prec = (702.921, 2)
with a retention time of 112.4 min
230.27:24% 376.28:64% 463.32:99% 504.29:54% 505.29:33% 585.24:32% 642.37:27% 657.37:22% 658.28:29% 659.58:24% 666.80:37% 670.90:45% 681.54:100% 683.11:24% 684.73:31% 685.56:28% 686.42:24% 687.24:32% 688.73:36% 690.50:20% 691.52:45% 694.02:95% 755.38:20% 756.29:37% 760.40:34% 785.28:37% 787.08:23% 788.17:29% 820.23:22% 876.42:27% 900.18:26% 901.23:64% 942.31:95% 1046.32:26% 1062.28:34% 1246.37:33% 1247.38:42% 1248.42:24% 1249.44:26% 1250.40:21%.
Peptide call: [TMT6plex]-ILEELDSK[TMT6plex]
Confidence: 98%
PTMs: a TMT 6/10/11-plex tag on the N-terminus and a TMT 6/10/11-plex tag on K8
Cleavages seen: 5 of 7
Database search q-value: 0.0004
Protein: Major intrinsically disordered Notch2-binding receptor 1 (MINAR1, Q9UPX6)
Location: 14-21
Organism: Homo sapiens
Neutral mass: 1403.827 Da
Fragment ions: 463.32 y2; 694.02 p-18^2; 942.31 b6; 376.28 y1; 691.52 y4; 1062.28 y7; 585.24 b3; 820.23 y5

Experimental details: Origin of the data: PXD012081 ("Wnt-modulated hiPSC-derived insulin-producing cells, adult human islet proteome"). Taxonomy: Homo sapiens. Digestion enzyme: trypsin. Fragmentation: CID; instrument: Orbitrap Fusion. Fragment m/z values are accurate only to about 0.5.